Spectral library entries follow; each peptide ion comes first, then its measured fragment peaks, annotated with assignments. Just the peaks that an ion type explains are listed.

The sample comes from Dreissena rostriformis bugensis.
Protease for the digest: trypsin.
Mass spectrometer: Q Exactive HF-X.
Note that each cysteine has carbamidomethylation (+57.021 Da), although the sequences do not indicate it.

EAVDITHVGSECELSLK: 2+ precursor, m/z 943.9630
110.072 : 75 <imm H>
129.102 : 38 <y1-H2O+>
130.086 : 18 <y1-NH3+>
147.113 : 32 <y1+>
173.092 : 12 <a2+>
201.088 : 32 <b2+>
201.123 : 12 <int(LS)>
215.103 : 12 <int(VD)>
260.197 : 21 <y2+>
282.144 : 15 <b3-H2O+>
347.230 : 33 <y3+>
397.171 : 33 <b4-H2O+>
415.183 : 44 <b4+>
460.312 : 22 <y4+>
528.264 : 10 <b5+>
629.809 : 24 <y11++>
738.377 : 14 <a7+>
748.358 : 22 <b7-H2O+>
749.380 : 13 <y6+>
766.370 : 23 <b7+>
794.384 : 11 <y14++>
847.434 : 11 <b8-H2O+>
865.437 : 32 <b8+>
934.957 : 33 <precursor-H2O++>
1022.481 : 100 <y9+>
1121.550 : 55 <y10+>
1258.607 : 54 <y11+>
1359.654 : 41 <y12+>
1427.593 : 11 <b13+>
ID confidence: 0.99

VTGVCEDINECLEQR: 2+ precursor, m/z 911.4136
133.044 : 23 <imm C(cam)>
157.108 : 17 <y1-H2O+>
173.129 : 24 <a2+>
175.119 : 100 <y1+>
201.123 : 53 <b2+>
240.134 : 70 <b3-H2O+>
258.146 : 40 <b3+>
303.177 : 48 <y2+>
405.108 : 51 <int(CED)>
432.219 : 26 <y3+>
705.328 : 43 <y5+>
834.364 : 30 <y6+>
902.408 : 27 <precursor-H2O++>
902.903 : 74 <precursor-NH3++>
948.424 : 89 <y7+>
1061.496 : 61 <y8+>
1176.526 : 53 <y9+>
1305.561 : 41 <y10+>
1465.604 : 77 <y11+>
ID confidence: 0.90